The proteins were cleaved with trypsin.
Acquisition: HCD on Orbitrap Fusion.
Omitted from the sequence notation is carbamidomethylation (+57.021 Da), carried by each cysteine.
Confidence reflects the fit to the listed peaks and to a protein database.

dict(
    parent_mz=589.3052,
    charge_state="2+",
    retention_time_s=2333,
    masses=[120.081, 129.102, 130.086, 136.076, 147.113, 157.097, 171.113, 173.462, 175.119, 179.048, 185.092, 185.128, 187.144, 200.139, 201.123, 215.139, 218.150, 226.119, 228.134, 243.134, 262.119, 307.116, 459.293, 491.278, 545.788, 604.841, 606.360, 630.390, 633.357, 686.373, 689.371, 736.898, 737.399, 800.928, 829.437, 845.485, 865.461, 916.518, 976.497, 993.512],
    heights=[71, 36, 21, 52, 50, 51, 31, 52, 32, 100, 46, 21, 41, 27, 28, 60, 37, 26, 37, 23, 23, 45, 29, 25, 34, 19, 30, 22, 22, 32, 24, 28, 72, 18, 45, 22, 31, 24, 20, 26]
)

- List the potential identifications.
  * SPQQMFGAIAK 0.99

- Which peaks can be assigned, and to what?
  120.081: imm. F | 129.102: y1-H2O+ | 130.086: y1-NH3+ | 147.113: y1+ | 157.097: a2+ | 185.092: b2+ | 200.139: y2-H2O+ | 201.123: y2-NH3+ | 218.150: y2+ | 459.293: y5+ | 545.788: y10++ | 606.360: y6+ | 737.399: y7+ | 865.461: y8+ | 976.497: y9-NH3+ | 993.512: y9+

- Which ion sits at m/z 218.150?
  Peak m/z 218.150 -> y2+: the last 2 residues (AK), charge 1+.

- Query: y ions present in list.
  y1, y2, y5, y6, y7, y8, y9 and y10.